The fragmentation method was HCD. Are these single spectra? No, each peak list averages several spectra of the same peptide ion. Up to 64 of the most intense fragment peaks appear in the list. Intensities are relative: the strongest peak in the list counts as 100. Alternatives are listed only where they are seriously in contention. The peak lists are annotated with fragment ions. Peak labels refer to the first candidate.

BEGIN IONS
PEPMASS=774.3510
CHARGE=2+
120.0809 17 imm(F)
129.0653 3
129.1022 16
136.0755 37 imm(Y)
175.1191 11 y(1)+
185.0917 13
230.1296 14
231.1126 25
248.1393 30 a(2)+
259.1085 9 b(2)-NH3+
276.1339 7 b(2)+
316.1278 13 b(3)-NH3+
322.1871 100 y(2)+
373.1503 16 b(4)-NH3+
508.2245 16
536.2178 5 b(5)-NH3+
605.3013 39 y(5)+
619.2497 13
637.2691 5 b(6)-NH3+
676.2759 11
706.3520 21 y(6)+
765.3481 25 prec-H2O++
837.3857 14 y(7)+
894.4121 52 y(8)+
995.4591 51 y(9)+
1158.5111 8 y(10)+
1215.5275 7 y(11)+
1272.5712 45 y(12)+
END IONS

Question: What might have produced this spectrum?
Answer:
1. QFGGYTGMTPADFR, 99%

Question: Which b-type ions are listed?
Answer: b2.

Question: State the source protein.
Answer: D-tagatose-1,6-bisphosphate aldolase subunit KbaZ (kbaZ, P0C8K0), residues 55 to 68 (other genes whose proteins hold it: 1).

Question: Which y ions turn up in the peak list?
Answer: y1, y2, y5, y6, y7, y8, y9, y10, y11 and y12.